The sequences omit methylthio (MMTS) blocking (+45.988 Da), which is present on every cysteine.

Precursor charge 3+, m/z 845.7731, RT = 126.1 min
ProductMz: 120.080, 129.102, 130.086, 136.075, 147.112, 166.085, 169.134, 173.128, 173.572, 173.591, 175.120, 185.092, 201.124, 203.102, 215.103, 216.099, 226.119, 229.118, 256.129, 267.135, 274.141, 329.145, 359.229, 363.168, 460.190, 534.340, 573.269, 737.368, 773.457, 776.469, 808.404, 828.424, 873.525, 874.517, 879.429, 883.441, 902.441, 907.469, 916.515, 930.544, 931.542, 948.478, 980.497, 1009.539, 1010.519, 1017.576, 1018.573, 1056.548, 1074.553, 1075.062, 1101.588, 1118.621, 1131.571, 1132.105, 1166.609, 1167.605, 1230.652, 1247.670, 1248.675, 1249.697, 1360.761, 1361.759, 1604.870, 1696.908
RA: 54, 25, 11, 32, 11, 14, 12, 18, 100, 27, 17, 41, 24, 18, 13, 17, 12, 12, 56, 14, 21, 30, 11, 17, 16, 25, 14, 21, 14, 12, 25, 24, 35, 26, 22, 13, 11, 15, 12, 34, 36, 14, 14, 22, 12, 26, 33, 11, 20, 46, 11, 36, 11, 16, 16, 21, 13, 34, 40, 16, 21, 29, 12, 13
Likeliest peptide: TTAIMADN(+0.98)IDKIETSGPLELFVR (more likely than not, 75%) / another sequence or form (less likely, 25%)
Labelled peaks: immonium F 120.080, y1 175.120, b2-18 185.092, b2 203.102, b3-18 256.129, b3 274.141, y4 534.340, y6 776.469, y7 873.525, y8 930.544, y8+i 931.542, y18^2 1009.539, y9 1017.576, y9+i 1018.573, y19^2 1075.062, y10-17 1101.588, y10 1118.621, b21^2 1131.571, y11-17 1230.652, y11 1247.670, y11+i 1248.675, y12 1360.761, y12+i 1361.759

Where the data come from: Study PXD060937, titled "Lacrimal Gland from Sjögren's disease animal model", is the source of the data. The sample analysed here came from Mus musculus. Recorded for this sample: material: lacrimal gland; strain: BALB/c; health: healthy control; time: 38 weeks of age; extract: urea lysate, S-Trap tryptic digest. Peptides were generated by digestion with trypsin. How were the spectra acquired? On Orbitrap Fusion ETD, using HCD.